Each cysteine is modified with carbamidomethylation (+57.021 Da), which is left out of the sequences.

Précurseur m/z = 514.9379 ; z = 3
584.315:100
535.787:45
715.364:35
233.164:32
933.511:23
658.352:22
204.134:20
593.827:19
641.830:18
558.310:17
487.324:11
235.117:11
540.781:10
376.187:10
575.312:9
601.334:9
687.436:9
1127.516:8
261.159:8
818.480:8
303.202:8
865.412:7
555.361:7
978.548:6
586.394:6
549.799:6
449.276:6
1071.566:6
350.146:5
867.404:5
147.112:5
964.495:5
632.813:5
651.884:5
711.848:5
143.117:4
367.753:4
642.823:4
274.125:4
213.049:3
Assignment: LFDPHDMTVALVGK, probability 99%
Formula: C70H111N17O20S
Monoisotopic mass: 1541.7912 Da
Precursor error: +0.4 ppm
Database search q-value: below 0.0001
Organism: Ferrimicrobium acidiphilum
Neutral mass: 1541.792 Da
Residues whose order the peaks leave open: none
Annotated peaks:
ion	m/z
y(1)	147.112
y(2)	204.134
a(2)	233.164
PH internal	235.117
b(2)	261.159
y(3)	303.202
DPH internal	350.146
b(3)	376.187
y(5)	487.324
y(10)++	535.787
y(11)-H2O++	575.312
y(11)++	584.315
y(6)	586.394
y(12)-H2O++	632.813
y(12)++	641.830
y(7)	687.436
y(13)++	715.364
y(8)	818.480
y(9)	933.511
b(10)	1127.516

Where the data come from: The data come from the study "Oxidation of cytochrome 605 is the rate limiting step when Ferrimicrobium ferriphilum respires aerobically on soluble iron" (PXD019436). The sample analysed here came from Ferrimicrobium acidiphilum DSM 19497. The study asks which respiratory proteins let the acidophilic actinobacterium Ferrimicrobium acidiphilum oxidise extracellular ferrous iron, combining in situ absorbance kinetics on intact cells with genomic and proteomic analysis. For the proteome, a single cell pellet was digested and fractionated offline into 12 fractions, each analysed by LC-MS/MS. Conditions of this sample: strain: DSM 19497; material: cells. Proteolysis: trypsin. Fragmentation: HCD; instrument: Orbitrap Fusion.